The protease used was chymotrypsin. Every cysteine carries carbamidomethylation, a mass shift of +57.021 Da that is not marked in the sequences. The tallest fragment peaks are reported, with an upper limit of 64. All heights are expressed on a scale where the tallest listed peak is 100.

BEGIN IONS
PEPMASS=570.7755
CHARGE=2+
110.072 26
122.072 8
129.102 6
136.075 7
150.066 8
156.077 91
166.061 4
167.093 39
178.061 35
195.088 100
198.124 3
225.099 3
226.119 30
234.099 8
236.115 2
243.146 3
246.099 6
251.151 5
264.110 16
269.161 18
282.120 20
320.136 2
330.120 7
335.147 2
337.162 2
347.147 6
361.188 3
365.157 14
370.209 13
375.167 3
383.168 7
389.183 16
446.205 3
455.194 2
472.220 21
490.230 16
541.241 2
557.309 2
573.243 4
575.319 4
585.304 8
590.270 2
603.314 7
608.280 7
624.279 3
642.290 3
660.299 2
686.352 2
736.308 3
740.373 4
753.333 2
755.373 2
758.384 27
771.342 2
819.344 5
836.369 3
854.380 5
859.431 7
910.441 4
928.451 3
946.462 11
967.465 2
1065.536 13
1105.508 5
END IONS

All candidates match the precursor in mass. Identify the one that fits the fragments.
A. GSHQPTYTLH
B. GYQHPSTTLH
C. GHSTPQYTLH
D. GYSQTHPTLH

The answer is GHSTPQYTLH, option C.

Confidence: 99%
Fragment matches:
195.088: b2
156.077: y1
167.093: a2
226.119: internal PQ
758.384: y6
110.072: Imm-H
282.120: b3
269.161: y2
264.110: b3-H2O
490.230: internal TPQY
389.183: internal PQY
365.157: b4-H2O
370.209: y3
946.462: y8
603.314: internal PQYTL
608.280: b6
136.075: Imm-Y
859.431: y7
383.168: b4
251.151: y2-H2O
854.380: b8-H2O
740.373: y6-H2O
225.099: internal HS
928.451: y8-H2O
198.124: internal PQ-CO
753.333: b7-H2O
771.342: b7
967.465: b9-H2O
590.270: b6-H2O